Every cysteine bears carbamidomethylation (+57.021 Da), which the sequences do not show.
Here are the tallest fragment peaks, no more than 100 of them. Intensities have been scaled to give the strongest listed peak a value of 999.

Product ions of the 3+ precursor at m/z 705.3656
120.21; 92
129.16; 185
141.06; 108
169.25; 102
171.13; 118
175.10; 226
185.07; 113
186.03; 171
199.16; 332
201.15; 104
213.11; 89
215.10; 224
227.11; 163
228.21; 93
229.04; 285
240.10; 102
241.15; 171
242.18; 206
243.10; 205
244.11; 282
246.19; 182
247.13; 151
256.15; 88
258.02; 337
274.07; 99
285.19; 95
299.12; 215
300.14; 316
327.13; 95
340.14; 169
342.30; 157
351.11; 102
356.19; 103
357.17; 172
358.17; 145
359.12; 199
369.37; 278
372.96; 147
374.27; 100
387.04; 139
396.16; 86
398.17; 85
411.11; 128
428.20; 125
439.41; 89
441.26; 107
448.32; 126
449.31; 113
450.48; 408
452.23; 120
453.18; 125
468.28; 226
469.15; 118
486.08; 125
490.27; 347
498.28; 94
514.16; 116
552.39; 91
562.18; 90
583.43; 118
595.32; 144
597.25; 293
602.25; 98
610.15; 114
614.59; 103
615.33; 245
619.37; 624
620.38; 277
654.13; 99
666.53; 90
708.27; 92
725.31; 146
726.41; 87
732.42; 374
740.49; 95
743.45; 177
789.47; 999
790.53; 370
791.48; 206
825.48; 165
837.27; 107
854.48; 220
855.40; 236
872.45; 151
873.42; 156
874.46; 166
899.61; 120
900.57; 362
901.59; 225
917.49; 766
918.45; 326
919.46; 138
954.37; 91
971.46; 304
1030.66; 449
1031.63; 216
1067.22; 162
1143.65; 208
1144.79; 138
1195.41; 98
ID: ELDQEQEVLLQGLEMIAR
Estimated confidence: 99%
Elemental formula: C90H152N24O32S | Share of listed intensity explained: 39% | Bond coverage: 11 of 17 | Neutral mass: 2113.075 Da
Assigned peaks:
y7 789.47
y8 917.49
y5 619.37
y9 1030.66
y6 732.42
y7+i 790.53
y4 490.27
y8+i 918.45
b8 971.46
b5-18 597.25
y5+i 620.38
b5 615.33
b7-17 855.40
b4-18 468.28
y1 175.10
y9+i 1031.63
y10 1143.65
y2 246.19
b3-18 340.14
b7 872.45
b6-18 725.31
y10+i 1144.79
b6-18+i 726.41

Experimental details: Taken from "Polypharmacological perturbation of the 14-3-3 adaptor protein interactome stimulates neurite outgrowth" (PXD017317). The sample under study is from Rattus norvegicus. Sample conditions: material: cortical neuron lysate; time: 7 days in vitro; extract: GST-14-3-3 epsilon pull-down. Digestion enzyme: trypsin. Data were collected on Orbitrap Fusion. Low-resolution MS/MS; allow 0.5 m/z on fragment masses.